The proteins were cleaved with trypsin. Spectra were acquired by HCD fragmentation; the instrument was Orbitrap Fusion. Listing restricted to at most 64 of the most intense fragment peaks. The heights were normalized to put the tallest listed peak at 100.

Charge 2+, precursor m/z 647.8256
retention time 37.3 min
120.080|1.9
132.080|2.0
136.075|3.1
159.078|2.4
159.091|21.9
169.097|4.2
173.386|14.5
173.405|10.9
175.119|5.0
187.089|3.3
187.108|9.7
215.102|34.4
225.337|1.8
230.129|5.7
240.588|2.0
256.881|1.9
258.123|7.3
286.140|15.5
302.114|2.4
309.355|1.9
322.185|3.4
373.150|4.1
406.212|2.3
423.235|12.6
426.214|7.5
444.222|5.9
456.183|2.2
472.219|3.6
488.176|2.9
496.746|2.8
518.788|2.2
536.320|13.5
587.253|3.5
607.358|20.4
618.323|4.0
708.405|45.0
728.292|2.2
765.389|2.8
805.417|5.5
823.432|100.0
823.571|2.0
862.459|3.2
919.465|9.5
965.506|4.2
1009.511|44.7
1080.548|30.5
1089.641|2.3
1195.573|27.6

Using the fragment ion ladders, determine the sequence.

Charge 2+ and m/z 647.8256 put the neutral mass of the precursor at 1293.637 Da.

y series, read from the C-terminus, beginning at water plus a proton (19.018):
y1 175.119: +156.101 = R
y2 322.185: +147.066 = F
y3 423.235: +101.050 = T
y4 536.320: +113.085 = L/I
y5 607.358: +71.038 = A
y6 708.405: +101.047 = T
y7 823.432: +115.027 = D
y8 1009.511: +186.079 = W
y9 1080.548: +71.037 = A
y10 1195.573: +115.025 = tentatively D
Last y ion to whole peptide (MH+): 99.07 = V

b ladder, starting at 1.007 for a proton, read from the N-terminus:
b2 215.102: +214.095 = a gap that could be D + V
b3 286.140: +71.038 = A
b4 472.219: +186.079 = W

Putting the steps together: V(115.025 Da)AWDTALTFR. This is not a full sequence. Any L could be I.

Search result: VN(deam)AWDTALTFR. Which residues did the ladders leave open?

115.025 = N(deam) (calculated 115.027)
Total: 1293.635 Da calculated, 1293.637 Da from the precursor.

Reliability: very strong, 99%
What each peak is: 823.432 y7; 708.405 y6; 1009.511 y8; 215.102 b2; 1080.548 y9; 1195.573 y10; 159.091 W immonium; 607.358 y5; 286.140 b3; 536.320 y4; 423.235 y3; 187.108 a2; 258.123 internal AW; 444.222 a4; 230.129 internal AW-CO; 805.417 y7-H2O; 175.119 y1; 373.150 internal N(deam)AW; 472.219 b4; 322.185 y2; 488.176 internal N(deam)AWD; 496.746 y8-NH3^2+; 302.114 internal WD; 406.212 y3-NH3; 120.080 F immonium